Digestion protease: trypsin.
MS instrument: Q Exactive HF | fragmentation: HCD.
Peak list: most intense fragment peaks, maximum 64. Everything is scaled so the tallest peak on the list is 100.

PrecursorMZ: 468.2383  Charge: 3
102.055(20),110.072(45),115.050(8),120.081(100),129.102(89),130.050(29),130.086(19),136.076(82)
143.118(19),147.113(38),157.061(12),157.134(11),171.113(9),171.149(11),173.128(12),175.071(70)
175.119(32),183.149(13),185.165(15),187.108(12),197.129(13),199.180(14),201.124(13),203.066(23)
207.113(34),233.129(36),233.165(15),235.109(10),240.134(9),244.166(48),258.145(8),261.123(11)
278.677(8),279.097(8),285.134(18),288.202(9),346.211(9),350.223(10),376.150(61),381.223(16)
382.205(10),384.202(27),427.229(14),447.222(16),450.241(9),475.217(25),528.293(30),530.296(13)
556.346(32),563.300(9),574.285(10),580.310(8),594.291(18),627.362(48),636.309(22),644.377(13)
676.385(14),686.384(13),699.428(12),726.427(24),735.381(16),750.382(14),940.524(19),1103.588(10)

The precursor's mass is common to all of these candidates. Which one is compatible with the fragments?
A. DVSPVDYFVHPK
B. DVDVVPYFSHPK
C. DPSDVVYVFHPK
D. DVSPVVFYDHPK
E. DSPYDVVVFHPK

DSPYDVVVFHPK, option E. Per candidate, the matched b and y ions number 4 for A, 3 for B, 6 for C, 3 for D and 9 for E.

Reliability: firm, 99%
Peak assignments: 110.072 [immonium H] | 120.081 [immonium F] | 129.102 [y1-H2O] | 130.086 [y1-NH3] | 136.076 [immonium Y] | 147.113 [y1] | 175.071 [a2] | 203.066 [b2] | 244.166 [y2] | 346.211 [VVF internal] | 376.150 [PYD internal] | 381.223 [y3] | 384.202 [VFH internal] | 475.217 [PYDV internal] | 528.293 [y4] | 574.285 [PYDVV internal] | 627.362 [y5] | 726.427 [y6] | 940.524 [y8] | 1103.588 [y9]